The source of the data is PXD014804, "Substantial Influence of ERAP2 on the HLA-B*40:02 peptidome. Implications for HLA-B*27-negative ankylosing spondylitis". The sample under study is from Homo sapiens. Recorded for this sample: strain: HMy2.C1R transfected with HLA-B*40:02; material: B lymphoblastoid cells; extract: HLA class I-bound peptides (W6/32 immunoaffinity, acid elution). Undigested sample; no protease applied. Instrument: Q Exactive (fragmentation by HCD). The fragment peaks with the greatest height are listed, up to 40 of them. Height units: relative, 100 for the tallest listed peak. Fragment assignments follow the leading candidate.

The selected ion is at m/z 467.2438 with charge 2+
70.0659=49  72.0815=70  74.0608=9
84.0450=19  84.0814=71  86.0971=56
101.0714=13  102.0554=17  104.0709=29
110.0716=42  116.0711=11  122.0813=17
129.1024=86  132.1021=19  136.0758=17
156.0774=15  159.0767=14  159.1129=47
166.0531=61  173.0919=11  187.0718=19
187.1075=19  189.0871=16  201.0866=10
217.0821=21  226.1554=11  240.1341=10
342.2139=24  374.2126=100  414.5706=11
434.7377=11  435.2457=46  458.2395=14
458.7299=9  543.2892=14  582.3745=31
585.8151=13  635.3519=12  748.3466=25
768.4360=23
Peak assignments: {"y1+": 166.0531, "y6++": 374.2126, "b2+": 187.0718, "b5+": 543.2892, "b7+": 768.4360, "y1-CH4SO+": 102.0554, "y6-CH4SO++": 342.2139, "a2+": 159.0767, "parent-CH4SO++": 435.2457, "parent-H2O++": 458.2395, "parent-NH3++": 458.7299, "Imm-P": 70.0659, "Imm-V": 72.0815, "Imm-T": 74.0608, "Imm-K-NH3": 84.0814}
Shortlist:
  ADVRTPKM[+15.9949]: 0.85
Bond coverage: 3 of 7 | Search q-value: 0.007 | Species: Homo sapiens | Order not shown by the fragments: A1-D2, V3-T5, P6-K7